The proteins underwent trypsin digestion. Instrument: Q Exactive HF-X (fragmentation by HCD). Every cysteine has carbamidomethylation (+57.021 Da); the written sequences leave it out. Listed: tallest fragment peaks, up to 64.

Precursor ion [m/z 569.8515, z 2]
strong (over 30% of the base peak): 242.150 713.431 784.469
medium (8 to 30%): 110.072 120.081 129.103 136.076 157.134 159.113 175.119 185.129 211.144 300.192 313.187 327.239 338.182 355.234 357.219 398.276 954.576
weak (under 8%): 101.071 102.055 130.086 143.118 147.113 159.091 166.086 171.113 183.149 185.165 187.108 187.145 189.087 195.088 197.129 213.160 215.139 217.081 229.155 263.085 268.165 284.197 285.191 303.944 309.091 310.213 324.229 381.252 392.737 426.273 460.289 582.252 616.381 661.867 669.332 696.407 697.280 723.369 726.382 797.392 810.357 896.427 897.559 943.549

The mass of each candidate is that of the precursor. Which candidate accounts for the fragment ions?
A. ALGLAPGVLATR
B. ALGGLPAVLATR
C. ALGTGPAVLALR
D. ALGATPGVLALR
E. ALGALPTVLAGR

It's A: ALGLAPGVLATR. Matched ions (b and y): 13 for A, 6 for B, 5 for C, 6 for D and 10 for E.

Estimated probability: 0.99
Annotated peaks: y7 = 713.43 | b3 = 242.15 | y8 = 784.47 | a2 = 157.13 | y10 = 954.58 | y7^2+ = 357.22 | b2 = 185.13 | a4 = 327.24 | a5 = 398.28 | b4 = 355.23 | y1 = 175.12 | internal LG = 171.11 | internal LG-CO = 143.12 | internal VL-CO = 185.17 | y6 = 616.38 | b5 = 426.27 | y4 = 460.29 | internal VL = 213.16 | y8^2+ = 392.74 | internal LGL = 284.20 | y9 = 897.56 | y7-NH3 = 696.41